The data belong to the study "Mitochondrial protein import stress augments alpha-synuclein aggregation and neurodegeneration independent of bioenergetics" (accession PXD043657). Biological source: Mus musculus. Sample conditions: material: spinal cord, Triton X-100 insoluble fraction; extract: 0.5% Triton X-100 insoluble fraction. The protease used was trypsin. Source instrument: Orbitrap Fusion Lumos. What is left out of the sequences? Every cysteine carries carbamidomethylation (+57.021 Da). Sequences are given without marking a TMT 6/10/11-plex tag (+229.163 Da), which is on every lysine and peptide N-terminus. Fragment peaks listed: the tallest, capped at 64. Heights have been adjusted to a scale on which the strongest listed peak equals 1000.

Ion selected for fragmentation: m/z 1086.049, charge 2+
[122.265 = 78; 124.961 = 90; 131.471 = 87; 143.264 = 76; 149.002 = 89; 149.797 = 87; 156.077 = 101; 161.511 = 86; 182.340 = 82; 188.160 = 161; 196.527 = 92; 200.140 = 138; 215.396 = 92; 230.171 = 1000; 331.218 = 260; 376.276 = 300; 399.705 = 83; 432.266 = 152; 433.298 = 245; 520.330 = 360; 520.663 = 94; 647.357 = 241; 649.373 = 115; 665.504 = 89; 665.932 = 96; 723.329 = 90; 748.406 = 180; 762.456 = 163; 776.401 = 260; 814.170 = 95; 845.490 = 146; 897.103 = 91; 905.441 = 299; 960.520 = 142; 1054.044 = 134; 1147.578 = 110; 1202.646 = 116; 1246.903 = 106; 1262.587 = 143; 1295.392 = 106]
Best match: TTTNEELEDM(+15.99)LESGK
P(correct): 99%
Runners-up: nothing close
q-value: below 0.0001; Source protein: Syntaxin-1B (Stx1b, P61264); Location: 158-172; Organism: Mus musculus; Observed mass: 2170.083 Da; Residues whose order the peaks leave open: T3-N4, L7-E8
Ions assigned: 230.171: tag ion; 331.218: b1; 376.276: y1; 432.266: b2; 433.298: y2; 520.330: y3; 647.357: b4; 649.373: y4; 748.406: a5; 762.456: y5; 776.401: b5; 845.490: y6-CH4SO; 905.441: b6; 960.520: y7-CH4SO; 1054.044: prec-CH4SO(2+); 1147.578: b8; 1202.646: y9-CH4SO; 1262.587: b9